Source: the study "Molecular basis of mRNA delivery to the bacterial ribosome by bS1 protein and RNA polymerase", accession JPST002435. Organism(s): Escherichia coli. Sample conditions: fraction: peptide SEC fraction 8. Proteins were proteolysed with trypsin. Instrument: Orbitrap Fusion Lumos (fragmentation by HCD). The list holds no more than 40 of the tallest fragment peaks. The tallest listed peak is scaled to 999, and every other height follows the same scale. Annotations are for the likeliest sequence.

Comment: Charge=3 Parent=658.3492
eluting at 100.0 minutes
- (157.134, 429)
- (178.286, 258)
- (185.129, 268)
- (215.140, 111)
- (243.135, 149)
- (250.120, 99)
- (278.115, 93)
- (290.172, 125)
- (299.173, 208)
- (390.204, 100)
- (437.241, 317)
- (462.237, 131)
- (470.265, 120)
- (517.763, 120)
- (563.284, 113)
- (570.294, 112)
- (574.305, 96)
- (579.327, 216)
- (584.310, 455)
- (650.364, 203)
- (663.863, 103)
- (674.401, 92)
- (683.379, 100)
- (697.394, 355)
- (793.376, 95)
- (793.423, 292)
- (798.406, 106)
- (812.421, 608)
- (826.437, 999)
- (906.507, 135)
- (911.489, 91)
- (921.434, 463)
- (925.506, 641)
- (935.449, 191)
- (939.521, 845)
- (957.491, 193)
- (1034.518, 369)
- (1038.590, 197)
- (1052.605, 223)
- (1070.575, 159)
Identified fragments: none made
Proposed peptide: no reliable match